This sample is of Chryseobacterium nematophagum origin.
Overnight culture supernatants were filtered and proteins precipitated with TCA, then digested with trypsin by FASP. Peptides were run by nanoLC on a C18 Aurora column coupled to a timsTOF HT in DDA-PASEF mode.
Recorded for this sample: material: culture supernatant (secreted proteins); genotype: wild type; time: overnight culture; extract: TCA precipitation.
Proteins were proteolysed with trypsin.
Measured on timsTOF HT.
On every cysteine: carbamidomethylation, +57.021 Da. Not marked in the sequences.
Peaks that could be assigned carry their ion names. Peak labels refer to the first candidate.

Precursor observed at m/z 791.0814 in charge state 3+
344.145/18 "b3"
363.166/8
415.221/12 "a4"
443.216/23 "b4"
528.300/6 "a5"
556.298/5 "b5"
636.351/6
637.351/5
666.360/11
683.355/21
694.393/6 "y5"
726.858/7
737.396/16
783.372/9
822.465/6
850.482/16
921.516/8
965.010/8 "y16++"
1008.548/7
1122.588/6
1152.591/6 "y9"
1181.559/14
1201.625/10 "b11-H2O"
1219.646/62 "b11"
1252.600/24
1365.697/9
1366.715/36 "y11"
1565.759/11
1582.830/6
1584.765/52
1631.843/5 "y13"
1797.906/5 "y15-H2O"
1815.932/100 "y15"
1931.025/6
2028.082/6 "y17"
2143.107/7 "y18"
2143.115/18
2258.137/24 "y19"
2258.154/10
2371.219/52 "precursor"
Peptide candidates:
  IDDVIPSHQITLETDYDRIK, probability 0.90
Modifications: none; Calculated mass: 2370.2067 Da; Intensity explained: 59%; Bond coverage: 9 of 19; Neutral mass: 2370.222 Da; Order not shown by the fragments: P6-S7, H8-Q9, I10-T11, L12-D15, Y16-K20
Probable co-eluting peptide: SQFPNSAIATINYR (2+), giving 363.166 -> b3; 666.360 -> y5; 737.396 -> y6; 850.482 -> y7; 921.516 -> y8; 1008.548 -> y9; 1122.588 -> y10